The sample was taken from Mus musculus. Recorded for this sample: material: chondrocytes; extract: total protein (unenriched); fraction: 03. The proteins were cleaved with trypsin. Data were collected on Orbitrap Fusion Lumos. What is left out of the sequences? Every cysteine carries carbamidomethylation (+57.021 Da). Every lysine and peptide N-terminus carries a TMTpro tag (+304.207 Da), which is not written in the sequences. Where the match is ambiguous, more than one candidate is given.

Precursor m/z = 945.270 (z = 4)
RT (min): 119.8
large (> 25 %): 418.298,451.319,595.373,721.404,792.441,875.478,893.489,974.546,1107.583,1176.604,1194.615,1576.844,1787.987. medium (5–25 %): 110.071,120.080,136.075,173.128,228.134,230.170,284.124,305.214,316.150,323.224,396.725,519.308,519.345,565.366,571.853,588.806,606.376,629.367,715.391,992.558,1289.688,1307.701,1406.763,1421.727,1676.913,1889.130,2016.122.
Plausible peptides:
1. LTSDATVDSIVIQDGGLLVFGDDKDGSK, 99%
Modified residues: only the fixed ones
Chemical formula: C147[13C]21H276N34[15N]6O56
Calculated monoisotopic mass: 3777.0506 Da
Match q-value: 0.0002
Protein match: Cell surface hyaluronidase (Cemip2, Q5FWI3)
Position in protein: 143-170
Precursor neutral mass: 3777.051 Da
Peak assignments: 893.489 (b6+) | 875.478 (b6-H2O+) | 974.546 (b7-H2O+) | 1176.604 (b9-H2O+) | 792.441 (b5+) | 721.404 (b4+) | 1194.615 (b9+) | 418.298 (b1+) | 1576.844 (y9+) | 1107.583 (b8+) | 595.373 (y3+) | 451.319 (y1+) | 305.214 (intact tag) | 2016.122 (y14+) | 992.558 (b7+) | 1406.763 (b11+) | 715.391 (y8++) | 1307.701 (b10+) | 519.345 (b2+) | 316.150 (int. TVD) | 120.080 (immonium F) | 606.376 (b3+) | 629.367 (y6++) | 1289.688 (b10-H2O+) | 571.853 (y5++) | 228.134 (int. GGL)